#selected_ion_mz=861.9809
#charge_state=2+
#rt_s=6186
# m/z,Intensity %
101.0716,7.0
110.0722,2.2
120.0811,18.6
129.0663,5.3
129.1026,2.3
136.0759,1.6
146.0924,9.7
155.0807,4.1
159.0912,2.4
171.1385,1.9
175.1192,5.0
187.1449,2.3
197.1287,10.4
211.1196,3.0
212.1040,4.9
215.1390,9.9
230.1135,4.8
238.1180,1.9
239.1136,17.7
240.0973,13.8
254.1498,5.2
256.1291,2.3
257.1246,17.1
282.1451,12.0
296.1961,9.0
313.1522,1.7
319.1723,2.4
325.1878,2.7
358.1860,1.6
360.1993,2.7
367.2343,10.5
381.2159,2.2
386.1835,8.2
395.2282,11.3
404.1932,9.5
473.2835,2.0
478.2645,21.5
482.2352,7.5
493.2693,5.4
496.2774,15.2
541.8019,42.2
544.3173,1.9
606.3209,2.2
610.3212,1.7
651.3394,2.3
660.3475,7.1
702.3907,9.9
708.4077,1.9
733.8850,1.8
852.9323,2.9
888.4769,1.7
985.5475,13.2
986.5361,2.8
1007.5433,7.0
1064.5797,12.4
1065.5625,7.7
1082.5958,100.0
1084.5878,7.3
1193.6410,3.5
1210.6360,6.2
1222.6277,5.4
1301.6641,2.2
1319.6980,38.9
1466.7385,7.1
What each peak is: 175.1192 = y(1) +R | 360.1993 = y(3) +GQ | 473.2835 = y(4) +L | 544.3173 = y(5) +A | 702.3907 = y(7) +SA | 985.5475 = y(10) +PSV | 1082.5958 = y(11) +P | 541.8019 = y(11)(2+) | 1064.5797 = y(11)-H2O | 1065.5625 = y(11)-NH3 | 282.1451 = b(3)-NH3 | 395.2282 = b(4)-NH3 | 496.2774 = b(5)-NH3 | 101.0716 = a(1) | 187.1449 = internal-LT-CO | 197.1287 = internal-LT-H2O | 212.1040 = internal-TQ-H2O | 215.1390 = internal-LT | 230.1135 = internal-TQ | 381.2159 = internal-PPSV
Candidate: QAVLTQPPSVSAALGQR
ID confidence: near certain, 99%
Alternatives: nothing close
Calculated mass: 1721.9424 Da; Mass error: +2.8 ppm; Bond coverage: 7 of 16; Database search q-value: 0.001; Cleavage: one end was not made by the enzyme; Residues whose order the peaks leave open: Q1-Q6, P8-V10, S11-A12, G15-Q16

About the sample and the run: Source species: Canis lupus familiaris. Serum from healthy and Leishmania-infected dogs was pooled and processed by enrichment and fractionation to build a DDA spectral library for later SWATH-MS. Experimental condition: material: serum; extract: SCX elution 100 mM NH4HCO3. The protease here was trypsin. The instrument used was Q Exactive.